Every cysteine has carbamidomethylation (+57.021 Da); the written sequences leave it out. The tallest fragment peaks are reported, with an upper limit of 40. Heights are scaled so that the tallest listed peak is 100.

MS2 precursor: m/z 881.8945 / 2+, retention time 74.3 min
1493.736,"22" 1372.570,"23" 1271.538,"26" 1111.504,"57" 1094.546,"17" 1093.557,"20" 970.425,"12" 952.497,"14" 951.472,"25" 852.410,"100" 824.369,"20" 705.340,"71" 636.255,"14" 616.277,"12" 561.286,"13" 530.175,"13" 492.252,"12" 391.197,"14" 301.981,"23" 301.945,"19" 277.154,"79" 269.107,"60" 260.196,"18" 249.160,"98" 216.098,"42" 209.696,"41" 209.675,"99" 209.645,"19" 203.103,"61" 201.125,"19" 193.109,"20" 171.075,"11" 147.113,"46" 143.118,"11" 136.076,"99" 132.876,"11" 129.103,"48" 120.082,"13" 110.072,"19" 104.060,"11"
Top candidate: LYNTCCVFGSDGELK (secure)
Modified residues: only the fixed ones
Intensity explained: 57%
Bond coverage: 10 of 14
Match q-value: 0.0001
Labelled peaks:
1493.736,"22"[?] 1372.570,"23"[y12] 1271.538,"26"[y11] 1111.504,"57"[y10] 1094.546,"17"[?] 1093.557,"20"[?] 970.425,"12"[?] 952.497,"14"[?] 951.472,"25"[y9] 852.410,"100"[y8] 824.369,"20"[?] 705.340,"71"[y7] 636.255,"14"[?] 616.277,"12"[?] 561.286,"13"[y5] 530.175,"13"[?] 492.252,"12"[?] 391.197,"14"[b3] 301.981,"23"[?] 301.945,"19"[?] 277.154,"79"[b2] 269.107,"60"[?] 260.196,"18"[y2] 249.160,"98"[a2] 216.098,"42"[int NT] 209.696,"41"[?] 209.675,"99"[?] 209.645,"19"[?] 203.103,"61"[?] 201.125,"19"[?] 193.109,"20"[?] 171.075,"11"[?] 147.113,"46"[y1] 143.118,"11"[?] 136.076,"99"[Imm-Y] 132.876,"11"[?] 129.103,"48"[y1-H2O] 120.082,"13"[Imm-F] 110.072,"19"[?] 104.060,"11"[?]

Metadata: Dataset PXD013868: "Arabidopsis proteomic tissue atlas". In terms of species, the sample is from Arabidopsis thaliana. Experimental condition: strain: Columbia-0; genotype: wild type. Proteolysis was carried out with trypsin. Mass spectrometer Q Exactive HF, fragmentation HCD.